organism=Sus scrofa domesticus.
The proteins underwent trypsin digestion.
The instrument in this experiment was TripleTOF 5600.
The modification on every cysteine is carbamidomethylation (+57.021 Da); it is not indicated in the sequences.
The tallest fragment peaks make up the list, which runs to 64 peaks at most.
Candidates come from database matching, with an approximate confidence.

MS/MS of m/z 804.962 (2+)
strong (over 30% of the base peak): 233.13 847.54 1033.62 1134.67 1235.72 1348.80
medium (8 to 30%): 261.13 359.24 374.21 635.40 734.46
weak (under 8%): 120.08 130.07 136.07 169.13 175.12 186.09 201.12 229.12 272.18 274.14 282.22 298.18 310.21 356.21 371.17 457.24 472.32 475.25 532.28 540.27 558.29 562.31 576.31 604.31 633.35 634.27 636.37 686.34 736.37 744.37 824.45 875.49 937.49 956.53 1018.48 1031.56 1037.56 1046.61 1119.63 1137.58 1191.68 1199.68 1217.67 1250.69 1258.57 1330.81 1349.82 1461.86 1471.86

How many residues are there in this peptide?
13 residues.

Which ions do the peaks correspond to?
ion	m/z
Imm-Y	136.07
y1	175.12
a2	233.13
b2	261.13
b3-CH4SO	310.21
y3	359.24
b3	374.21
b4-H2O	457.24
y4	472.32
b4	475.25
b5-H2O	558.29
internal WIVY	562.31
b5	576.31
y5	635.40
y6	734.46
b6-H2O	744.37
y7	847.54
b7	875.49
b8-H2O	956.53
y8	1033.62
y9	1134.67
y10	1235.72
b10	1250.69
y11-H2O	1330.81
y11	1348.80
y12	1461.86

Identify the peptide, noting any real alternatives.
M[Oxidation]IITTWIVYILAR (0.99)